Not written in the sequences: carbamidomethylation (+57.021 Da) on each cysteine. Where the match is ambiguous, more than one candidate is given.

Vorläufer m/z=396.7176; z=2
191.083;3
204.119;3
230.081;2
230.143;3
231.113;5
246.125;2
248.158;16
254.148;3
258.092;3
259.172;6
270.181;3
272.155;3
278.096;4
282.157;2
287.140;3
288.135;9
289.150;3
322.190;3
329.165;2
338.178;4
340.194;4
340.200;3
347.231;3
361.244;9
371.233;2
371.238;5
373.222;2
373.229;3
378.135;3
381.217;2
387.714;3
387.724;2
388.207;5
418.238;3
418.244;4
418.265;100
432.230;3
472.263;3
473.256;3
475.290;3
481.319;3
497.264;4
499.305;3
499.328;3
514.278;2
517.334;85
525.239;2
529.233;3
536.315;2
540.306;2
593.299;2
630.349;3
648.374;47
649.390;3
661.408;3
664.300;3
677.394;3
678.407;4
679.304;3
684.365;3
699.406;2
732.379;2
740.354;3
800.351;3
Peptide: GSMVGLTK
Est. probability: 0.99
PTMs: none
Precursor error: -0.6 ppm
Intensity explained: 65%
Protein match: SDR family oxidoreductase (NEF87_001311, A0ABY6HND7)
Position in protein: 193-200
Taxon: Candidatus Lokiarchaeum
Order not shown by the fragments: G1-S2, T7-K8
What each peak is:
ion	m/z
y4	418.265
y5	517.334
y6	648.374
y2	248.158
y3	361.244
int(MVG)	288.135
y5++	259.172
prec-NH3++	388.207
b3-H2O	258.092
y5-H2O	499.328
prec-H2O++	387.714
int(VGL)	270.181

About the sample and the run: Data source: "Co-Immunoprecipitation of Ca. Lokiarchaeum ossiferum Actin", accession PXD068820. The sample originates from Candidatus Lokiarchaeum ossiferum. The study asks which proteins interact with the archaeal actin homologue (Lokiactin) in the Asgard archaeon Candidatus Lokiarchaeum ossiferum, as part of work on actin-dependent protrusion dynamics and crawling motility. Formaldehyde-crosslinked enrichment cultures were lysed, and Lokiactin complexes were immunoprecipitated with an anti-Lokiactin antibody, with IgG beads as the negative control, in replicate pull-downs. Protein digestion was performed with trypsin. The mass spectrometer was timsTOF HT.